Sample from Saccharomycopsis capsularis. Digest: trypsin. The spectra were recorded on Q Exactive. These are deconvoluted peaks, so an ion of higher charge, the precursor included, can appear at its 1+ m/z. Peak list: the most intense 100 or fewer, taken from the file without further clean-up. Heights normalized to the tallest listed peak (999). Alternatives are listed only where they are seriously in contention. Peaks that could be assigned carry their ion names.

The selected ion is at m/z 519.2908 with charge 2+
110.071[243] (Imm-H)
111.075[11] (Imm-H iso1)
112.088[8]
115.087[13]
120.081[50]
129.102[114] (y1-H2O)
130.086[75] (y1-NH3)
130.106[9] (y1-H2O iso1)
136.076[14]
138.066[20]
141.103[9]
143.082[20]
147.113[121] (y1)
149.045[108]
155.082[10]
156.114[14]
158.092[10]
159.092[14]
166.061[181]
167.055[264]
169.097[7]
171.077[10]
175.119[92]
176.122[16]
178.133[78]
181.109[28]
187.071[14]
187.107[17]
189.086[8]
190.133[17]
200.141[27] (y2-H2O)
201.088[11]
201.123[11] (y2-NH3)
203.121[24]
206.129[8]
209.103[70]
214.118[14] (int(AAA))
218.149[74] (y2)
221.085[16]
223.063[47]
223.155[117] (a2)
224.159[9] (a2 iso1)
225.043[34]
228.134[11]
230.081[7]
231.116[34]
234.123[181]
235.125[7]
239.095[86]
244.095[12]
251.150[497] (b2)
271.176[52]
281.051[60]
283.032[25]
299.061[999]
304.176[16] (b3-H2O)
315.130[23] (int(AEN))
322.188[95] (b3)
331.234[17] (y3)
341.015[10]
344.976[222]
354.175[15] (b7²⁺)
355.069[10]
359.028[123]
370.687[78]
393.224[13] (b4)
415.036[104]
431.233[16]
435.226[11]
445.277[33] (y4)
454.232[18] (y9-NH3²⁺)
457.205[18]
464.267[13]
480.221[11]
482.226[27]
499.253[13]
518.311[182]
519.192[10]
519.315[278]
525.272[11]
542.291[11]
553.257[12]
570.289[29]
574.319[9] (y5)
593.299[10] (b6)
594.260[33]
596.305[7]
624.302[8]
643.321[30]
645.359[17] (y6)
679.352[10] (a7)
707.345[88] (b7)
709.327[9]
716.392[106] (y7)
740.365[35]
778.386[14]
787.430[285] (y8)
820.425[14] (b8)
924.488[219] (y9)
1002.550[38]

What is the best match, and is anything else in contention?
LHAAAENLAK, probability 0.99

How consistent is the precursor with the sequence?
The calculated value is m/z 519.2905, and the resulting error is +0.5 ppm.

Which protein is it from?
Urea amidolyase (DASC09_031750, A0AAV5QMU1, Saccharomycopsis crataegensis), residues 887 to 896.